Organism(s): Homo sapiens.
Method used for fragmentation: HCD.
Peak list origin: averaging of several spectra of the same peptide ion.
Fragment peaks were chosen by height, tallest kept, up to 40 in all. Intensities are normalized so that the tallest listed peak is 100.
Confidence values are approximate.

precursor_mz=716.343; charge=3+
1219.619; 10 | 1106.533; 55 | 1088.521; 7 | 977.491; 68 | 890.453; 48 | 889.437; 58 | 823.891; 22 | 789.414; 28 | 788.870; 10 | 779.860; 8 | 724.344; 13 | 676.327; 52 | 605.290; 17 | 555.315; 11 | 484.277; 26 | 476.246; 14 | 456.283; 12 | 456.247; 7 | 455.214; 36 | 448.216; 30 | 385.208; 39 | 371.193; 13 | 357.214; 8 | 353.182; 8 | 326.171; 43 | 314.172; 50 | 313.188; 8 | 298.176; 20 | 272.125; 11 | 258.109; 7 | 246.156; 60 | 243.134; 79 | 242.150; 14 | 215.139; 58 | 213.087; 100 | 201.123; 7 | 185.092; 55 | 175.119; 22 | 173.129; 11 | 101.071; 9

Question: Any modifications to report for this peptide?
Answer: Modified: yes (oxidation on M5).

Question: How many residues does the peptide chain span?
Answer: Residues: 19.

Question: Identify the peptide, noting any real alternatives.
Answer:
  AQHSM[Oxidation]RNSLESTLAETEAR (very high, 99%)

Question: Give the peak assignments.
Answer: 977.491 (y9) | 246.156 (y2) | 1106.533 (y10) | 676.327 (y6) | 314.172 (LAE internal) | 890.453 (y8) | 789.414 (y7) | 175.119 (y1) | 605.290 (y5) | 476.246 (y4) | 1219.619 (y11) | 101.071 (imm Q) | 1088.521 (y10-H2O)

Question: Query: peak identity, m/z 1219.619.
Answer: At m/z 1219.619: y11, corresponding to the last 11 residues (LESTLAETEAR), charge 1+.